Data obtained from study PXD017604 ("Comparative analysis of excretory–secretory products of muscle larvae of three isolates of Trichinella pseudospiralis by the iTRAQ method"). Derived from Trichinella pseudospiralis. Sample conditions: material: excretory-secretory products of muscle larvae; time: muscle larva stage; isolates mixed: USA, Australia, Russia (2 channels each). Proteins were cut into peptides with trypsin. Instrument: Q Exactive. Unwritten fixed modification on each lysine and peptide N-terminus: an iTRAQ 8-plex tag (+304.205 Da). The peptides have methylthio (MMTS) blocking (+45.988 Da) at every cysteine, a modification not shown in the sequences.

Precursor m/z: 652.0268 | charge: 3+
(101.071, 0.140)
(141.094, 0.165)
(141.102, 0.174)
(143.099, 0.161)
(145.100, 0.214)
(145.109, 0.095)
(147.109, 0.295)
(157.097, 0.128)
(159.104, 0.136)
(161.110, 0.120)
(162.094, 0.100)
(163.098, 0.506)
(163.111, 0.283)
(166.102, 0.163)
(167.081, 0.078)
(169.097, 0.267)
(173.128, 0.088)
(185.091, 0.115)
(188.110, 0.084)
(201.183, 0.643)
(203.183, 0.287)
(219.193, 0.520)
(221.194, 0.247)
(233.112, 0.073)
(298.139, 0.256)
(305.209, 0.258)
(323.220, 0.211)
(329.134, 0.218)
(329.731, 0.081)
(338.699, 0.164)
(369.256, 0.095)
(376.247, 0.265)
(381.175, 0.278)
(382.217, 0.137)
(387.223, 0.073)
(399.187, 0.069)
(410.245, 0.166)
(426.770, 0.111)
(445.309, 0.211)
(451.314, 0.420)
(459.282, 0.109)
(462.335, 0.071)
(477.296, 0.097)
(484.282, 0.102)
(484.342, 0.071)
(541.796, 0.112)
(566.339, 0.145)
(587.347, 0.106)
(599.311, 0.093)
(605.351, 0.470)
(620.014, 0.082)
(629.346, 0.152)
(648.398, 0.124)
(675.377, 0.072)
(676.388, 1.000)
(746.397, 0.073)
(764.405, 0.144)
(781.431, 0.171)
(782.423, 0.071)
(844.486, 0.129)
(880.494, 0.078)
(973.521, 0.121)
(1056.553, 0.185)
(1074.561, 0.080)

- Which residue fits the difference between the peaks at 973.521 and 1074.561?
  Between the peaks lies a gap of 101.040, matching threonine (T), for which the residue mass is 101.048.

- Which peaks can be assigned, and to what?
  - 101.071: imm. Q
- 298.139: int. PAE
- 305.209: tag ion
- 376.247: b1
- 382.217: y4-H2O²⁺
- 399.187: int. PAET
- 451.314: y1
- 459.282: b2-H2O
- 477.296: b2
- 566.339: y2
- 587.347: b3-H2O
- 605.351: b3
- 648.398: a4
- 676.388: b4
- 764.405: y4-NH3
- 781.431: y4
- 844.486: b6
- 880.494: y5
- 973.521: b7
- 1056.553: b8-H2O
- 1074.561: b8

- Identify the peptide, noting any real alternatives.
  #1 ATQAPAETVQSDK [very high]